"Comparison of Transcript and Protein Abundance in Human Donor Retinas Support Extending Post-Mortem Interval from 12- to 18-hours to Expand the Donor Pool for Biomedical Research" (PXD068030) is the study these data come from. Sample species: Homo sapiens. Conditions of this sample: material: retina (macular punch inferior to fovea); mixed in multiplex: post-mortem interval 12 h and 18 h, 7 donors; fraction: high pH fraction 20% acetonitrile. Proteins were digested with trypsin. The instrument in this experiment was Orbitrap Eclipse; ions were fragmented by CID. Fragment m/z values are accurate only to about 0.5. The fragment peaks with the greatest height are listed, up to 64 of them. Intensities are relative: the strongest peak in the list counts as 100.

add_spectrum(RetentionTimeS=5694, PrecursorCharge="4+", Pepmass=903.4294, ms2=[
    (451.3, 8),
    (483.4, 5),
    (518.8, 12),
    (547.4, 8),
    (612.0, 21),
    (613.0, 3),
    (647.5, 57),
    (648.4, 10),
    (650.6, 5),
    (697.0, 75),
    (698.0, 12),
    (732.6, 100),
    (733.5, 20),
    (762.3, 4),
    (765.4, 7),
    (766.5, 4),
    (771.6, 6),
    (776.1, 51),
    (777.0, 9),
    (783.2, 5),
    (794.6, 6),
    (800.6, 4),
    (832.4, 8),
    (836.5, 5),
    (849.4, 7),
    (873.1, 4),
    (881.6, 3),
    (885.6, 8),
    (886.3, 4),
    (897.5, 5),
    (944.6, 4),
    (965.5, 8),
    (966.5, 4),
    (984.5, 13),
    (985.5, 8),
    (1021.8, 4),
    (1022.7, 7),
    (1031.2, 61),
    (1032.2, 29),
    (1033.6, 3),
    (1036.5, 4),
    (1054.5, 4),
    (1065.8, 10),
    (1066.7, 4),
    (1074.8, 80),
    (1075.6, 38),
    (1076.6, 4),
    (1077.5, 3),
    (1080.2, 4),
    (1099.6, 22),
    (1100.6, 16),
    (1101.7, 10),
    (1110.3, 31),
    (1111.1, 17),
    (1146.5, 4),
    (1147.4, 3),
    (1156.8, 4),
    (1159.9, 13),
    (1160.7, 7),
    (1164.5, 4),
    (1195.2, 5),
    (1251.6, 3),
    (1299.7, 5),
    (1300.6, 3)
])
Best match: (tmtpro)-EEMAAEAGEAVASPMDDGFVSLDSPSYVLYR
Certainty: secure, 99%
Competing matches: none in contention
Mods: a TMTpro tag on the N-terminus; Molecular formula: C151[13C]7H241N35[15N]2O55S2; Calculated mass: 3609.6816 Da; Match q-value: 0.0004; Protein: Protein farnesyltransferase/geranylgeranyltransferase type-1 subunit alpha (FNTA, P49354); Position in protein: 37-67; Organism: Homo sapiens; Measured neutral mass: 3609.688 Da; Order not fixed by the main ion series: E1-A4, G8-E9, P14-G18, F19-V20, S21-L22, S26-V28, L29-R31
Annotated peaks: y3 (451.3); b7(2+) (518.8); b9(2+) (612.0); b10(2+) (647.5); b11(2+) (697.0); b12(2+) (732.6); b4 (765.4); b13(2+) (776.1); y6 (800.6); b5 (836.5); y7 (897.5); b6 (965.5); y8 (984.5); y8 isotope (985.5); y18(2+) (1031.2); b18(2+) (1033.6); b7 (1036.5); y19(2+) (1074.8); y9 (1099.6); y9 isotope (1100.6); y20(2+) (1110.3); y21(2+) (1159.9); y22(2+) (1195.2); y11 (1299.7); y11 isotope (1300.6)